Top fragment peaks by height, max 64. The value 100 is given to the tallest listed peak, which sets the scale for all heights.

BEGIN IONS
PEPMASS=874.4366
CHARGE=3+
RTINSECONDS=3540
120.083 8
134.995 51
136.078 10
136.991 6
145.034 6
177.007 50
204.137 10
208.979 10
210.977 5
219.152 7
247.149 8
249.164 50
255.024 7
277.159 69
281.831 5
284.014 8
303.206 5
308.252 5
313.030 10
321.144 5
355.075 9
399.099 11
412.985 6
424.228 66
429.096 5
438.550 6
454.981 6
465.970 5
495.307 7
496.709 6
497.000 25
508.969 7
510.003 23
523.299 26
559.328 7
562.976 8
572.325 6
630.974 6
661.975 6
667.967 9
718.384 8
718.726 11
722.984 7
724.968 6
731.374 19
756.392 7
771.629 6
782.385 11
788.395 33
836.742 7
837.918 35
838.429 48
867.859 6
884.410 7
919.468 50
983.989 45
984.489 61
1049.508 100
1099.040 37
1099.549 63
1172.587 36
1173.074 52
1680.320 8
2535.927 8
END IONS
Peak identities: 204.14 is y2 +GK, 303.21 is y3 +V, 559.33 is y5 +QQ, 731.37 is y13^2+, 788.40 is y14^2+ +N, 837.92 is y15^2+ +V, 919.47 is y16^2+ +Y, 983.99 is y17^2+ +E, 1049.51 is y18^2+ +M, 1099.04 is y19^2+ +V, 1172.59 is y20^2+ +F, 277.16 is b2 +LY, 424.23 is b3 +F, 523.30 is b4 +V, 756.39 is y14-64^2+, 249.16 is a2, 495.31 is a4, 219.15 is FV-28 internal, 247.15 is FV internal, 120.08 is imm. F, 136.08 is imm. Y, 984.49 is y17^2+ isotope, 1099.55 is y19^2+ isotope
Likeliest peptide: LYFVMEYVNGGDLM(ox)YHIQQVGK selected as M+1
Match confidence: fairly high
Alternative assignments: none
Chemical formula: C120H178N28O34S2
Calculated monoisotopic mass: 2619.2502 Da
Explained intensity: 61%
Bonds covered: 11 of 21
Neutral mass: 2620.288 Da (M+1 peak)
Order not shown by the fragments: L1-Y2, G10-I17, G21-K22

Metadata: Sampled organism(s): Homo sapiens. The protease here was trypsin. Fragmentation type: HCD.